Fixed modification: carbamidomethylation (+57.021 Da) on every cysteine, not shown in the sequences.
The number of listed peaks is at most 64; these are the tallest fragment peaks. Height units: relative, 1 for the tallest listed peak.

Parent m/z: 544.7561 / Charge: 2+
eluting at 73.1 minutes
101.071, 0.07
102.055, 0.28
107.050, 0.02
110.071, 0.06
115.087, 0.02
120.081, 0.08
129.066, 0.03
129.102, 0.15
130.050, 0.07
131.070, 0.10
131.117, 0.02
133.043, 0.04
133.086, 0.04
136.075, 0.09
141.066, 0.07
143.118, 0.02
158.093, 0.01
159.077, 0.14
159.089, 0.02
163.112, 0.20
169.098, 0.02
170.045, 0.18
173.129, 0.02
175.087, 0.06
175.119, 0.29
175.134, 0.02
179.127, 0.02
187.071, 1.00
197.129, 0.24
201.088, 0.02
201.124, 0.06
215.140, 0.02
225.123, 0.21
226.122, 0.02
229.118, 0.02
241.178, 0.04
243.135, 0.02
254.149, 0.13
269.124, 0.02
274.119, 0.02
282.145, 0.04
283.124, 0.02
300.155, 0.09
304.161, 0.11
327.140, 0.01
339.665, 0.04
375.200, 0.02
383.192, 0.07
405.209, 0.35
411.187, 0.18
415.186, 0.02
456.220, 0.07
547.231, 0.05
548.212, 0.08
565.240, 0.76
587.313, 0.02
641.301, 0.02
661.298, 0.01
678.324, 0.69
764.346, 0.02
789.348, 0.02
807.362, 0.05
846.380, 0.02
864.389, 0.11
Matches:
* (pyro)-QLGELCTER 99%
Modifications: cyclisation to pyroglutamate on the N-terminus
Molecular formula: C44H73N13O17S
Theoretical neutral mass: 1087.4968 Da
Precursor mass error: +0.8 ppm
Cleavages seen: 7 of 8
Source protein: CCN family member 2 (CCN2, P29279)
Residues: 63-71
Measured neutral mass: 1087.498 Da
Order taken from the database: Q1-L2
Fragment annotation: Q immonium at 101.071 | E immonium at 102.055 | C(cam) immonium at 133.043 | y1-NH3 at 158.093 | int GE-CO at 159.077 | y1 at 175.119 | int GE at 187.071 | a2 at 197.129 | int EL-CO at 215.140 | b2 at 225.123 | int EL at 243.135 | a3 at 254.149 | y4-H2O(2+) at 274.119 | b3 at 282.145 | y4(2+) at 283.124 | int LGE at 300.155 | y2 at 304.161 | y5(2+) at 339.665 | a4 at 383.192 | y3 at 405.209 | b4 at 411.187 | y4-H2O at 547.231 | y4-NH3 at 548.212 | y4 at 565.240 | y5-NH3 at 661.298 | y5 at 678.324 | y6-H2O at 789.348 | y6 at 807.362 | y7-H2O at 846.380 | y7 at 864.389

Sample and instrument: Species sampled: Homo sapiens. Conditions of this sample: strain: primary HUVEC; material: umbilical vein endothelial cells; mixed conditions: Rickettsia conorii infected vs LPS stimulated. Digest: trypsin. How were the ions fragmented? By HCD.